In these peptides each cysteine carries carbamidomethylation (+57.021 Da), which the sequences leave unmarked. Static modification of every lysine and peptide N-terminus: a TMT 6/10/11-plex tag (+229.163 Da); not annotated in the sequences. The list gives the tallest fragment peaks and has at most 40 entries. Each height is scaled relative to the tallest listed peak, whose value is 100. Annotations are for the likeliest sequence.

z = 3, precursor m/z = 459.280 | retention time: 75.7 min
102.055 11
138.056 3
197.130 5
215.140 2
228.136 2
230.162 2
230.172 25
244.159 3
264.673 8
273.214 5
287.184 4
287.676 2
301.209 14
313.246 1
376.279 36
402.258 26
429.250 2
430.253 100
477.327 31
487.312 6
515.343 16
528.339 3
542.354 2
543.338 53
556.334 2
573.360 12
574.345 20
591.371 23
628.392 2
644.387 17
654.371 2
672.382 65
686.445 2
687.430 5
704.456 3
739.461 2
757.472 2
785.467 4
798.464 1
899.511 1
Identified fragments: 376.279 -> y1 +K, 477.327 -> y2 +T, 591.371 -> y3 +N, 704.456 -> y4 +L, 301.209 -> b1 +A, 430.253 -> b2 +E, 543.338 -> b3 +I, 672.382 -> b4 +E, 785.467 -> b5 +L, 899.511 -> b6 +N, 230.162 -> y2-H2O 2+, 573.360 -> y3-H2O, 574.345 -> y3-NH3, 287.184 -> y3-H2O 2+, 287.676 -> y3-NH3 2+, 686.445 -> y4-H2O, 687.430 -> y4-NH3, 654.371 -> b4-H2O, 273.214 -> a1, 402.258 -> a2, 515.343 -> a3, 644.387 -> a4, 757.472 -> a5, 228.136 -> int LN, 102.055 -> imm(E), 230.172 -> cleaved tag
Sequence: AEIELNTK
Estimated probability: 99%
Calculated monoisotopic mass: 1374.8124 Da | Cleavages seen: 7 of 7 | Source protein: Flagellin (Dhaf_4189, B8FTV4) | Position in protein: 151-158 | Species: Desulfitobacterium hafniense | Observed mass: 1374.818 Da | Order not shown by the fragments: none

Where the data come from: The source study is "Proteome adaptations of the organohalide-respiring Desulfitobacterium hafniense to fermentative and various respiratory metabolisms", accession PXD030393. Material from Desulfitobacterium hafniense DCB-2 was analysed. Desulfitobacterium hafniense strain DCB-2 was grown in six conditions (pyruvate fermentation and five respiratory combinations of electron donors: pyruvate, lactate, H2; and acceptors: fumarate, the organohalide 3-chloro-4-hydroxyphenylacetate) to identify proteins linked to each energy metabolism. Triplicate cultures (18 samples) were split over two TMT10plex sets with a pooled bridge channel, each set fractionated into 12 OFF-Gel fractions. The sample: strain: DCB-2; material: cells; extract: OFF-Gel peptide fraction; fraction: 01. Cleaved with trypsin. Peptides were fragmented with HCD and the spectra were recorded on Orbitrap Fusion Lumos.